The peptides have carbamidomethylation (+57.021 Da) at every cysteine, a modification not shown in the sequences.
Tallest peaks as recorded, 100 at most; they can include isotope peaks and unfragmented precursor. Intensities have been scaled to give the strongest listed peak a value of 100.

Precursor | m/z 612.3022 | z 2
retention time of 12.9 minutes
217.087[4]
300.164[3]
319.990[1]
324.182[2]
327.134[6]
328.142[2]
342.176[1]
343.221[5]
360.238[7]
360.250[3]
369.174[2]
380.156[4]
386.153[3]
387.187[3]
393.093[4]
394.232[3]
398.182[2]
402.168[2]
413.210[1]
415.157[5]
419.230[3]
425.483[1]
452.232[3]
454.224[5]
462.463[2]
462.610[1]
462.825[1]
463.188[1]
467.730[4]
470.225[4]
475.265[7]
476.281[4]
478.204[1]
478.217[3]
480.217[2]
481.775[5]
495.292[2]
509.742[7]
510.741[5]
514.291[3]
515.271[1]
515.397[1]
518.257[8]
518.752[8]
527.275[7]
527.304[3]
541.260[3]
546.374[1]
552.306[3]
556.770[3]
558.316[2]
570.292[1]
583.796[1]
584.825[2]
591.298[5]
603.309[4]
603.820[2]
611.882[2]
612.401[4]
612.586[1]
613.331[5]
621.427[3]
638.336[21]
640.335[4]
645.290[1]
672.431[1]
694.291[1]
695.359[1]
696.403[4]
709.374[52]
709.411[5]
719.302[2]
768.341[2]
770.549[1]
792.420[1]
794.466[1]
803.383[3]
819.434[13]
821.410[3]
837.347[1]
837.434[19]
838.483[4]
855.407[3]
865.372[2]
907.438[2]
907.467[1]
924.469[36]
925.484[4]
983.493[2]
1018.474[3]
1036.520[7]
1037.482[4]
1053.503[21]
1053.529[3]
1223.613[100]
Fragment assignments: [(360.238, "y3 +KGR"), (475.265, "y4 +D"), (638.336, "y5 +Y"), (709.374, "y6 +A"), (837.434, "y7 +Q"), (924.469, "y8 +S"), (1053.503, "y9 +E"), (583.796, "y10++ +L"), (300.164, "b3 +GLE"), (387.187, "b4 +S"), (819.434, "y7-H2O"), (907.438, "y8-NH3"), (454.224, "y8-NH3++"), (518.257, "y9-H2O++"), (518.752, "y9-NH3++"), (369.174, "b4-H2O"), (603.309, "parent-H2O++"), (1223.613, "parent")]
Potential peptides:
  GLESQAYDKGR [99%]
Theoretical neutral mass: 1222.5942 Da | Mass error: -3.6 ppm | Cleavages seen: 8 of 10 | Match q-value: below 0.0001

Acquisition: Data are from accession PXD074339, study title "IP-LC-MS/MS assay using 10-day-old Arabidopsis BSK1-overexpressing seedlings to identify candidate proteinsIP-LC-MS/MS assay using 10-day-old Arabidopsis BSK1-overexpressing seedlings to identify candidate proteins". Species sampled: Arabidopsis thaliana. Conditions of this sample: material: seedlings; time: 10 days; extract: anti-GFP immunoprecipitation. The proteins underwent trypsin digestion. Note that the data were acquired on timsTOF Pro with CID fragmentation.